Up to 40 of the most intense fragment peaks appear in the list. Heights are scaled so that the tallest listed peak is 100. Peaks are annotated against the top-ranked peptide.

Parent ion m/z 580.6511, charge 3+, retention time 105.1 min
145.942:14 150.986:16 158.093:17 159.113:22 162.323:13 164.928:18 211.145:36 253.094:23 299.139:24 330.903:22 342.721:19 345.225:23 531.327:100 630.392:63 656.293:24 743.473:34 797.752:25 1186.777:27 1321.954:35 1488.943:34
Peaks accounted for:
mz,ion
531.327,y5
630.392,y6
211.145,internal PL
743.473,y7
299.139,a2
656.293,b5
345.225,y3
158.093,y1-NH3
Proposed peptides:
- YYDTLMPLLVSVLGR: 90%
Calculated mass: 1738.9328 Da
Matched intensity: 54%
Bonds covered: 5 of 14
Protein match: Importin subunit beta-3 (MMYC01_207965, A0A175VUR9)
Position in protein: 532-546
Taxon: Madurella mycetomatis
Neutral mass: 1738.931 Da

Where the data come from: Derived from Madurella mycetomatis. Recorded for this sample: strain: MM55; material: mycelia; treatment: iron limitation; time: 7 days; medium: iron-deplete yeast nitrogen base with glucose and glutamine, pH 6.5; extract: SDS lysate, FASP tryptic digest. The sample was digested using trypsin. Fragmentation was carried out by HCD, with Q Exactive as the instrument.